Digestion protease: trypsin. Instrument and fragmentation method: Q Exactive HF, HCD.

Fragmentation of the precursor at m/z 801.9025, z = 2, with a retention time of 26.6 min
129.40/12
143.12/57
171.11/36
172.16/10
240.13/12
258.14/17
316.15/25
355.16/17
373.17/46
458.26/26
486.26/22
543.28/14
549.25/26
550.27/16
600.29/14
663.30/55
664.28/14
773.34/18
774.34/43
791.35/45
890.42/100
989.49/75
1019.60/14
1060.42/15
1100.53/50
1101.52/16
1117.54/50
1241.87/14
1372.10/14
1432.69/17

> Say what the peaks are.
143.12 → a2
171.11 → b2
240.13 → b3-18
258.14 → b3
316.15 → internal-ISD
355.16 → b4-18
373.17 → b4
458.26 → a5
486.26 → b5
549.25 → y5
550.27 → y10-18^2
663.30 → y6
773.34 → y7-18
774.34 → y7-17
791.35 → y7
890.42 → y8
989.49 → y9
1100.53 → y10-17
1117.54 → y10
1432.69 → y13

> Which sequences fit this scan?
GISDIQVVQNGSEEK - 0.99

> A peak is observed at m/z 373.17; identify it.
The signal at m/z 373.17 is annotated b4: the first 4 residues (GISD), charge 1+.

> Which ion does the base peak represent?
Identity of m/z 890.42: y8 - the last 8 residues (VQNGSEEK), charge 1+.